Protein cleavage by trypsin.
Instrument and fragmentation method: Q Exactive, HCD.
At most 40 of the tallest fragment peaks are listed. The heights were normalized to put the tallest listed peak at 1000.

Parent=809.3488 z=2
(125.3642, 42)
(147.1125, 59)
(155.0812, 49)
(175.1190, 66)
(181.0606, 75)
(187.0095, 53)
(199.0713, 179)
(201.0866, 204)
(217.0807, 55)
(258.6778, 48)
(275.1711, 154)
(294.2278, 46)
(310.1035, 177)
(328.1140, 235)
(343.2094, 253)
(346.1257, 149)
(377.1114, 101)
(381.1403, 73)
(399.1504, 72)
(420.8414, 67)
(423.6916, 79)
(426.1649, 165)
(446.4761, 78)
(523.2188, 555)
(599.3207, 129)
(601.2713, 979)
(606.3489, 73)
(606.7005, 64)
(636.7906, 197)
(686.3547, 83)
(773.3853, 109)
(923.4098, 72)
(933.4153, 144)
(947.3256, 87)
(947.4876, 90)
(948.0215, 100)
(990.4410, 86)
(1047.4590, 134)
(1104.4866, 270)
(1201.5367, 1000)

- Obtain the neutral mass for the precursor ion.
  1616.683 Da, calculated as (m/z − 1.00728) × 2.

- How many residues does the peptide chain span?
  A total of 18 residues.

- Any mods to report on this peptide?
  Yes, it carries carbamidomethylation on C9.

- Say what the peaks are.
  m/z 155.0812: internal-PG
m/z 175.1190: y1
m/z 199.0713: b2-H2O
m/z 201.0866: internal-EA
m/z 217.0807: b2
m/z 328.1140: b3-H2O
m/z 343.2094: y3
m/z 346.1257: b3
m/z 399.1504: b4-H2O
m/z 599.3207: y7
m/z 601.2713: y14^2
m/z 636.7906: y15^2
m/z 686.3547: y8
m/z 773.3853: y9
m/z 933.4153: y10
m/z 990.4410: y11
m/z 1047.4590: y12
m/z 1104.4866: y13
m/z 1201.5367: y14

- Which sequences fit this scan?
  ESEAPGGGC[Carbamidomethyl]SSGGAAPAR (confidence 0.99)

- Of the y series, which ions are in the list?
  y1, y3, y7, y8, y9, y10, y11, y12, y13, y14 and y15.

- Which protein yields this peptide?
  Sodium- and chloride-dependent GABA transporter 3 (SLC6A11, P48066), residues 20 to 37.

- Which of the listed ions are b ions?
  b2 and b3.